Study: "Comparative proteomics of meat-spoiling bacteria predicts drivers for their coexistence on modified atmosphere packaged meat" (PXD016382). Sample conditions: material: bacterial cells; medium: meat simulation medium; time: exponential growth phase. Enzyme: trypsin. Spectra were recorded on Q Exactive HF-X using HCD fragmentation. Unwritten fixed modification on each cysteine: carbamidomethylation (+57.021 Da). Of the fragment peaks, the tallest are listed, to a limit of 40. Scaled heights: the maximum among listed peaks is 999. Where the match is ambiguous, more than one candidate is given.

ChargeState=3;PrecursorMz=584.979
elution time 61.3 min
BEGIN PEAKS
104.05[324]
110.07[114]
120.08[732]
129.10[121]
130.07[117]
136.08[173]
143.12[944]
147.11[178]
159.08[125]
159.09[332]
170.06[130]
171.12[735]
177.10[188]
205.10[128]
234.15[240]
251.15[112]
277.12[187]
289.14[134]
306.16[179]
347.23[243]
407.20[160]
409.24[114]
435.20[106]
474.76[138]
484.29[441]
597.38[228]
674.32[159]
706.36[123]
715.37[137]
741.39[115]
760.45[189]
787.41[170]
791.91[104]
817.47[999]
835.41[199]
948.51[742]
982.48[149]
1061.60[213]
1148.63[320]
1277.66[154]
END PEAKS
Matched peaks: 147.11 -> y1 +K, 234.15 -> y2 +S, 347.23 -> y3 +L, 484.29 -> y4 +H, 597.38 -> y5 +L, 760.45 -> y6 +Y, 817.47 -> y7 +G, 409.24 -> y7++, 948.51 -> y8 +M, 474.76 -> y8++, 1061.60 -> y9 +L, 1148.63 -> y10 +S, 1277.66 -> y11 +E, 741.39 -> y13++ +GF, 791.91 -> y14++ +T, 171.12 -> b2 +VA, 129.10 -> y1-H2O, 674.32 -> b7-H2O, 787.41 -> b8-H2O, 143.12 -> a2, 159.08 -> internal-TG, 177.10 -> internal-GF-CO, 205.10 -> internal-GF, 251.15 -> internal-LH, 277.12 -> internal-FE, 435.20 -> internal-TGFE, 104.05 -> immonium M, 110.07 -> immonium H, 120.08 -> immonium F, 136.08 -> immonium Y
Suggested sequence: VATGFESLMGYLHLSK, probability 99%
Modified residues: none; Molecular formula: C80H125N19O23S; Intensity explained: 84%; Backbone bonds with an ion: 13 of 15; Neutral mass: 1751.915 Da; Stretches of unproven order: V1-A2, G4-F5